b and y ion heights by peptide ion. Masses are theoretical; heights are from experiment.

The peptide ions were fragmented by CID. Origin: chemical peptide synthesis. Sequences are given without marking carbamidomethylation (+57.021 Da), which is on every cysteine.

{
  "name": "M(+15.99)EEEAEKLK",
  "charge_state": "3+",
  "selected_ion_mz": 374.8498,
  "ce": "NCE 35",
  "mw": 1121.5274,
  "MZ": [147.113, 194.650, 259.171, 260.197, 277.085, 294.689, 359.211, 388.292, 406.128, 423.732, 432.176, 488.253, 488.718, 517.334, 535.170, 588.372, 606.208, 717.414, 735.250, 846.457, 863.345, 976.429],
  "rel_int": [117, 128, 296, 448, 179, 847, 545, 181, 109, 1000, 145, 719, 719, 196, 158, 77, 52, 27, 33, 2, 32, 2],
  "ion": ["y(1)+", "y(3)++", "y(4)++", "y(2)+", "b(2)+", "y(5)++", "y(6)++", "y(3)+", "b(3)+", "y(7)++", "b(7)++", "y(8)++", "b(8)++", "y(4)+", "b(4)+", "y(5)+", "b(5)+", "y(6)+", "b(6)+", "y(7)+", "b(7)+", "b(8)+"]
}

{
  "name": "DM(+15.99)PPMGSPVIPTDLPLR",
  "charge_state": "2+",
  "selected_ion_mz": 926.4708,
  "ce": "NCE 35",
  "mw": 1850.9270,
  "MZ": [288.203, 360.122, 385.256, 457.175, 462.779, 498.340, 512.313, 588.216, 604.356, 613.367, 645.237, 698.387, 714.414, 732.269, 795.440, 811.467, 829.322, 868.957, 1023.620, 1041.474, 1120.672, 1207.704, 1239.575, 1264.726, 1354.602, 1395.766, 1467.686, 1492.819, 1589.872, 1677.823],
  "rel_int": [1, 2, 29, 6, 1, 69, 4, 9, 2, 4, 6, 3, 23, 59, 1000, 434, 6, 20, 67, 211, 135, 27, 5, 35, 24, 3, 24, 18, 17, 12],
  "ion": ["y(2)+", "b(3)+", "y(3)+", "b(4)+", "y(8)++", "y(4)+", "y(9)++", "b(5)+", "y(11)++", "y(5)+", "b(6)+", "y(13)++", "y(6)+", "b(7)+", "y(15)++", "y(7)+", "b(8)+", "y(16)++", "y(9)+", "b(10)+", "y(10)+", "y(11)+", "b(12)+", "y(12)+", "b(13)+", "y(13)+", "b(14)+", "y(14)+", "y(15)+", "b(16)+"]
}

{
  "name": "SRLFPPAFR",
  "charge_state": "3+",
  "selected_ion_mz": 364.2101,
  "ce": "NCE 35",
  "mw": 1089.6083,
  "MZ": [161.597, 175.119, 179.116, 197.116, 244.140, 245.642, 252.650, 294.169, 301.176, 322.187, 349.703, 357.224, 385.221, 393.224, 424.245, 490.277, 502.295, 504.293, 587.330, 601.346, 698.398, 734.398, 769.436, 847.482, 916.504],
  "rel_int": [2, 86, 3, 14, 12, 88, 37, 995, 907, 210, 351, 65, 87, 162, 8, 1000, 53, 752, 73, 20, 1, 2, 1, 1, 1],
  "ion": ["y(2)++", "y(1)+", "b(3)++", "y(3)++", "b(2)+", "y(4)++", "b(4)++", "y(5)++", "b(5)++", "y(2)+", "b(6)++", "b(3)+", "b(7)++", "y(3)+", "y(7)++", "y(4)+", "y(8)++", "b(4)+", "y(5)+", "b(5)+", "b(6)+", "y(6)+", "b(7)+", "y(7)+", "b(8)+"]
}

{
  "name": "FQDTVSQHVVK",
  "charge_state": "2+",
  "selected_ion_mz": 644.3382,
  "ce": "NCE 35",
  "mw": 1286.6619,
  "MZ": [246.181, 276.134, 345.250, 349.203, 391.161, 398.737, 449.261, 472.217, 482.309, 492.209, 506.775, 521.751, 570.804, 571.285, 591.277, 610.367, 678.309, 697.399, 796.468, 806.368, 897.515, 943.427, 1012.542, 1042.495, 1140.601, 1141.564],
  "rel_int": [60, 265, 60, 2, 206, 10, 11, 17, 171, 68, 179, 38, 123, 123, 99, 92, 15, 833, 278, 30, 348, 70, 1000, 163, 8, 227],
  "ion": ["y(2)+", "b(2)+", "y(3)+", "y(6)++", "b(3)+", "y(7)++", "y(8)++", "b(8)++", "y(4)+", "b(4)+", "y(9)++", "b(9)++", "y(10)++", "b(10)++", "b(5)+", "y(5)+", "b(6)+", "y(6)+", "y(7)+", "b(7)+", "y(8)+", "b(8)+", "y(9)+", "b(9)+", "y(10)+", "b(10)+"]
}

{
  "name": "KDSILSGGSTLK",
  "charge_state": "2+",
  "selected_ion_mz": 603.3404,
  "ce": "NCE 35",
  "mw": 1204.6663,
  "MZ": [244.129, 260.197, 325.179, 331.161, 351.195, 361.245, 423.222, 438.263, 444.245, 448.277, 481.779, 505.298, 530.288, 539.293, 557.329, 562.320, 644.361, 649.352, 701.383, 758.404, 762.436, 845.436, 875.520, 946.484, 962.552, 1059.568, 1077.579],
  "rel_int": [210, 38, 2, 50, 6, 32, 5, 14, 108, 31, 20, 67, 40, 125, 174, 365, 98, 860, 27, 26, 927, 24, 185, 121, 612, 292, 1000],
  "ion": ["b(2)+", "y(2)+", "y(7)++", "b(3)+", "b(7)++", "y(3)+", "b(9)++", "y(9)++", "b(4)+", "y(4)+", "y(10)++", "y(5)+", "b(11)++", "y(11)++", "b(5)+", "y(6)+", "b(6)+", "y(7)+", "b(7)+", "b(8)+", "y(8)+", "b(9)+", "y(9)+", "b(10)+", "y(10)+", "b(11)+", "y(11)+"]
}

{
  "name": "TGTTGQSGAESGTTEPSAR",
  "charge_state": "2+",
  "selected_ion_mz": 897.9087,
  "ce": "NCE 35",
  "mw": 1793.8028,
  "MZ": [260.124, 333.188, 418.193, 430.241, 517.741, 546.252, 553.260, 559.283, 625.286, 633.284, 660.331, 690.305, 717.826, 761.342, 761.379, 768.350, 818.400, 818.874, 847.385, 890.385, 905.432, 977.417, 1034.438, 1034.475, 1105.512, 1135.486, 1162.533, 1236.534, 1249.566, 1365.576, 1377.624, 1434.646, 1462.629, 1535.693, 1549.661, 1620.698],
  "rel_int": [3, 12, 18, 1000, 2, 51, 8, 184, 13, 47, 164, 22, 45, 164, 164, 107, 344, 344, 8, 198, 226, 39, 339, 339, 114, 43, 379, 47, 388, 419, 59, 97, 6, 5, 21, 13],
  "ion": ["b(3)+", "y(3)+", "b(5)+", "y(4)+", "y(10)++", "b(6)+", "y(11)++", "y(5)+", "y(13)++", "b(7)+", "y(6)+", "b(8)+", "y(15)++", "b(9)+", "y(7)+", "y(16)++", "y(8)+", "y(17)++", "y(18)++", "b(10)+", "y(9)+", "b(11)+", "b(12)+", "y(10)+", "y(11)+", "b(13)+", "y(12)+", "b(14)+", "y(13)+", "b(15)+", "y(14)+", "y(15)+", "b(16)+", "y(16)+", "b(17)+", "b(18)+"]
}

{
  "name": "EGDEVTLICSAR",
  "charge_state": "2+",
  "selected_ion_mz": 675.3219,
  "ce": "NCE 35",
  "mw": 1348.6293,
  "MZ": [246.156, 302.098, 333.188, 410.721, 431.141, 460.255, 493.219, 524.776, 530.209, 582.290, 606.303, 610.801, 631.257, 719.387, 744.341, 820.435, 857.425, 919.503, 1017.456, 1048.546, 1104.488, 1163.573, 1175.525, 1220.594],
  "rel_int": [35, 28, 121, 2, 54, 2, 904, 4, 201, 10, 712, 11, 95, 368, 167, 1000, 254, 204, 65, 40, 34, 15, 23, 2],
  "ion": ["y(2)+", "b(3)+", "y(3)+", "y(7)++", "b(4)+", "y(8)++", "y(4)+", "y(9)++", "b(5)+", "y(10)++", "y(5)+", "y(11)++", "b(6)+", "y(6)+", "b(7)+", "y(7)+", "b(8)+", "y(8)+", "b(9)+", "y(9)+", "b(10)+", "y(10)+", "b(11)+", "y(11)+"]
}